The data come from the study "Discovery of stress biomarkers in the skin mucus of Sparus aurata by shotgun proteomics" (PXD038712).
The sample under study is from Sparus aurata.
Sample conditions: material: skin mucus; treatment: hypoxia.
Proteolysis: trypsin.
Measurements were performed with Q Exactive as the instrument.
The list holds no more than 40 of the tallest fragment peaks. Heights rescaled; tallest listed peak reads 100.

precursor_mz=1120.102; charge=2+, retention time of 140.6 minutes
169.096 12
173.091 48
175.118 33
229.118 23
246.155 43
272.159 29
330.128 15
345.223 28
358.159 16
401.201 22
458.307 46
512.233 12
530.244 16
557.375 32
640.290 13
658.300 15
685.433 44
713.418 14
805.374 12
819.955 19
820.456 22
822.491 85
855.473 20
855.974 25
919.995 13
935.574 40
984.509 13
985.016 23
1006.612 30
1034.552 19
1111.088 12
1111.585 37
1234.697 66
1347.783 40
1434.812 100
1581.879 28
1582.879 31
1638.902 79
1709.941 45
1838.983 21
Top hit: TAVEEAGFSLNNALHQVLVAR
Confidence: 90%
Elemental formula: C98H159N29O31; Monoisotopic mass: 2238.1757 Da; Backbone bonds with an ion: 18 of 20; Taxon: Sparus aurata; Order not fixed by the main ion series: T1-A2
Assignments:
  173.09 b2
  175.12 y1
  229.12 int. VE
  246.16 y2
  272.16 b3
  330.13 int. EEA
  345.22 y3
  358.16 int. VEE
  401.20 b4
  458.31 y4
  512.23 b5-H2O
  530.24 b5
  557.38 y5
  640.29 b7-H2O
  658.30 b7
  685.43 y6
  805.37 b8
  819.96 y15++
  820.46 y15++ 13C
  822.49 y7
  855.47 y16++
  855.97 y16++ 13C
  920.00 y17++
  935.57 y8
  984.51 y18++
  985.02 y18++ 13C
  1006.61 y9
  1111.09 p-H2O++
  1111.59 p-NH3++
  1234.70 y11
  1347.78 y12
  1434.81 y13
  1581.88 y14
  1582.88 y14 13C
  1638.90 y15
  1709.94 y16
  1838.98 y17